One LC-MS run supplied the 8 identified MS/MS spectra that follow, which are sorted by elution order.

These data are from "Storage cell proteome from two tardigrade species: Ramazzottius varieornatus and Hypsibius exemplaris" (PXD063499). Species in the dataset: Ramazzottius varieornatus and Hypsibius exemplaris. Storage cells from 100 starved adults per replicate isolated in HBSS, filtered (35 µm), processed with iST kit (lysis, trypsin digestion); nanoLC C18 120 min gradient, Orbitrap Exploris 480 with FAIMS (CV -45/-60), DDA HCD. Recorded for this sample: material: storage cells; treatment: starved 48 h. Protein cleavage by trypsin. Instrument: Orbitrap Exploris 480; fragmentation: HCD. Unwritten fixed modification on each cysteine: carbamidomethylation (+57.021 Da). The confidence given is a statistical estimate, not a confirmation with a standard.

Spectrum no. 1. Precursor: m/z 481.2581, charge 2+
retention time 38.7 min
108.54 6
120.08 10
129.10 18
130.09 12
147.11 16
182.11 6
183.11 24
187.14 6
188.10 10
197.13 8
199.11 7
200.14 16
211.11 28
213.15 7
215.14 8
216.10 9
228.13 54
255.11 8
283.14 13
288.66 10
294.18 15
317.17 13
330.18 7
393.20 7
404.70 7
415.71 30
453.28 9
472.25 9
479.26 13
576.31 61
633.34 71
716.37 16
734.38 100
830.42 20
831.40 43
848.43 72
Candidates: {"INTGPGQFK": "99%"}
Assignments: {"120.08": "imm. F", "129.10": "y1-H2O", "130.09": "y1-NH3", "147.11": "y1", "188.10": "internal-NT-CO", "200.14": "a2", "211.11": "b2-NH3", "216.10": "internal-NT", "228.13": "b2", "283.14": "internal-PGQ", "288.66": "y5^2+", "294.18": "y2", "317.17": "y6^2+", "415.71": "y8-H2O^2+", "472.25": "parent-H2O^2+", "479.26": "y4", "576.31": "y5", "633.34": "y6", "716.37": "y7-H2O", "734.38": "y7", "830.42": "y8-H2O", "831.40": "y8-NH3", "848.43": "y8"}

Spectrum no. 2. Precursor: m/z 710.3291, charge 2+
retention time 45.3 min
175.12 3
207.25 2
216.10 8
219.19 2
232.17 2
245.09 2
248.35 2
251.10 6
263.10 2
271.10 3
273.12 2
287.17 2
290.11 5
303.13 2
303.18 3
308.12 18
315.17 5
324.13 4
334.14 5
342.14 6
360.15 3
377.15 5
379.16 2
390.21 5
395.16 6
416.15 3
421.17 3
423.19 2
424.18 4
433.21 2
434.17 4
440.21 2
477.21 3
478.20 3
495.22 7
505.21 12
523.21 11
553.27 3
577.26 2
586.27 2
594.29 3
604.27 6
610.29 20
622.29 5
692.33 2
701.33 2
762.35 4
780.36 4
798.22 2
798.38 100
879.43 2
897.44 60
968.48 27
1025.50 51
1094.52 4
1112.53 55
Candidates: {"SGYSGAVSTGYSGAR": "99%"}
Assignments: {"175.12": "y1", "216.10": "internal-SGA", "251.10": "internal-YS", "290.11": "b3-H2O", "303.18": "y3", "308.12": "b3", "315.17": "internal-SGAV", "377.15": "b4-H2O", "379.16": "internal-YSGA", "390.21": "y4", "395.16": "b4", "434.17": "b5-H2O", "495.22": "a6", "505.21": "b6-H2O", "523.21": "b6", "553.27": "y5", "594.29": "a7", "604.27": "b7-H2O", "610.29": "y6", "622.29": "b7", "701.33": "parent-H2O^2+", "780.36": "y8-H2O", "798.38": "y8", "879.43": "y9-H2O", "897.44": "y9", "968.48": "y10", "1025.50": "y11", "1094.52": "y12-H2O", "1112.53": "y12"}

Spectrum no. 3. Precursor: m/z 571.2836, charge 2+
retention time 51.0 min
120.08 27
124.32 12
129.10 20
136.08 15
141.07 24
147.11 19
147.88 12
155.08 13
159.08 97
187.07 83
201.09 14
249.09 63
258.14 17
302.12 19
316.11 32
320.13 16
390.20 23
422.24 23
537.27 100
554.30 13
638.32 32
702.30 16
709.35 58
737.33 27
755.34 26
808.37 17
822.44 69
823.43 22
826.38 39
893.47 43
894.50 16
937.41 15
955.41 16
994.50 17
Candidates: {"M[Oxidation]TALATDFQK": "99%"}
Assignments: {"120.08": "imm. F", "129.10": "y1-H2O", "147.11": "y1", "249.09": "b2", "258.14": "y2-NH3", "302.12": "b3-H2O", "320.13": "b3", "422.24": "y3", "537.27": "y4", "638.32": "y5", "709.35": "y6", "822.44": "y7", "893.47": "y8"}

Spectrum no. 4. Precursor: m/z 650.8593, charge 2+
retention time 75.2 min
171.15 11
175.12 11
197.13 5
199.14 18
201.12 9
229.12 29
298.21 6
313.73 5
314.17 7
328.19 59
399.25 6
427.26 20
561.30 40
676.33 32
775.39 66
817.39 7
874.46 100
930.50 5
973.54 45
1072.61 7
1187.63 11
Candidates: {"LDVVVVDTGVER": "99%"}
Assignments: {"171.15": "internal-VV-CO", "175.12": "y1", "199.14": "internal-VV", "201.12": "a2", "229.12": "b2", "298.21": "internal-VVV", "314.17": "internal-DVV", "328.19": "b3", "427.26": "b4", "561.30": "y5", "676.33": "y6", "775.39": "y7", "874.46": "y8", "973.54": "y9", "1072.61": "y10", "1187.63": "y11"}

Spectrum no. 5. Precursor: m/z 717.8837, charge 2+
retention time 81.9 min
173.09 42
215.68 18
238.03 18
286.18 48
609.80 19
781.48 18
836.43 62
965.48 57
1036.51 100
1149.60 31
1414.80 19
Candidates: {"TALLAEGDYNVIR": "90%"}
Assignments: {"173.09": "b2", "286.18": "b3", "836.43": "y7", "965.48": "y8", "1036.51": "y9", "1149.60": "y10"}

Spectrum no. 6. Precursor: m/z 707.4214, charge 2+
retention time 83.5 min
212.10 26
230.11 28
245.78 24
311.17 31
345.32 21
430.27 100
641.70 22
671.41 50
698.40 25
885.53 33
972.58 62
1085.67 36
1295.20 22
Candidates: {"QTVISTIGAIPSVK": "90%"}
Assignments: {"212.10": "b2-H2O", "230.11": "b2", "311.17": "b3-H2O", "430.27": "y4", "671.41": "y7", "698.40": "parent-H2O^2+", "885.53": "y9", "972.58": "y10", "1085.67": "y11"}

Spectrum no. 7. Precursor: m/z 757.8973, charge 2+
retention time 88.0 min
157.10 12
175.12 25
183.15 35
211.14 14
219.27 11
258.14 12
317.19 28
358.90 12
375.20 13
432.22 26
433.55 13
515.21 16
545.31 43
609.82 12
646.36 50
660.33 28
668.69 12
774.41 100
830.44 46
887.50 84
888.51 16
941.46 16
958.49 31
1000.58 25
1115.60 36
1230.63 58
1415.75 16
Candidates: {"VGQDDLIQTIDAAR": "99%"}
Assignments: {"157.10": "b2", "175.12": "y1", "317.19": "y3", "432.22": "y4", "515.21": "b5", "545.31": "y5", "646.36": "y6", "774.41": "y7", "887.50": "y8", "1000.58": "y9", "1115.60": "y10", "1230.63": "y11"}

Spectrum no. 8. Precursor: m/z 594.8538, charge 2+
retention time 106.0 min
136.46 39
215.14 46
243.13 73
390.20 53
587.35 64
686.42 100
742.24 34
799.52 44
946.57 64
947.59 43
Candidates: {"LEFLVIEVAR": "90%"}
Assignments: {"215.14": "a2", "243.13": "b2", "390.20": "b3", "587.35": "y5", "686.42": "y6", "799.52": "y7", "946.57": "y8"}